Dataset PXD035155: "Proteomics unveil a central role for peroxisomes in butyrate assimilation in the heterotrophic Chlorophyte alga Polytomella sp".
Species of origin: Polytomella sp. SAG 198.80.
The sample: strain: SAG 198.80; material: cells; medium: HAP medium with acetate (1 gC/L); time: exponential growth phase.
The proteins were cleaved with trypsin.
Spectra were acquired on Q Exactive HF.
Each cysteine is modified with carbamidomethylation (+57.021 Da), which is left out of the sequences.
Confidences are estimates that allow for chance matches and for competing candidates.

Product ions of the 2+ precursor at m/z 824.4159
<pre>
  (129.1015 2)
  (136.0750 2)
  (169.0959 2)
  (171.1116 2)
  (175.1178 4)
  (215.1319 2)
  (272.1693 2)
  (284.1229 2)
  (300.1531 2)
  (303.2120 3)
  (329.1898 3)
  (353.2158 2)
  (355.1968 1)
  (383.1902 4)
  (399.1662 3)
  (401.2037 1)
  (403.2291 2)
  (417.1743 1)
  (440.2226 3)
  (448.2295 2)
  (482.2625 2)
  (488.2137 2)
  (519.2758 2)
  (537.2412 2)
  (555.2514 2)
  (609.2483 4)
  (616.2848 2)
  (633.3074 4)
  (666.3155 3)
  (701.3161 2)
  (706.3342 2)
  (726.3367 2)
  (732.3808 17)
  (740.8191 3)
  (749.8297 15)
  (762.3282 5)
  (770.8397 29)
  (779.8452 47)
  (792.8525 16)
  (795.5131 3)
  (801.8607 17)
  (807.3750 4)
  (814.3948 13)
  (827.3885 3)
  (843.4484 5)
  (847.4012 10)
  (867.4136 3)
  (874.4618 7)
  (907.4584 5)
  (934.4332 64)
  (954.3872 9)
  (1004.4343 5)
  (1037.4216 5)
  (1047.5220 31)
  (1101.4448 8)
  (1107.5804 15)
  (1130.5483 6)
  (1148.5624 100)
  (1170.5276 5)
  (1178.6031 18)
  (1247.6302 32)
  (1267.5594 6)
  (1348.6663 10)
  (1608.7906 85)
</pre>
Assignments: 1148.5624 = y10, 934.4332 = y8, 1247.6302 = y11, 1047.5220 = y9, 732.3808 = y6, 1348.6663 = y12, 847.4012 = y7, 1130.5483 = y10-H2O, 383.1902 = b4-H2O, 633.3074 = y5, 175.1178 = y1, 171.1116 = b2, 616.2848 = y5-NH3, 448.2295 = y3, 300.1531 = b3, 401.2037 = b4
Rank 1: VAETVTLSDVNALCR (99%)
Molecular formula: C68H118N20O25S
Calculated monoisotopic mass: 1646.8298 Da
Share of listed intensity explained: 43%
Bonds covered: 11 of 14
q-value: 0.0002
Residues the ladder does not order: V1-A2, N11-A12, L13-C14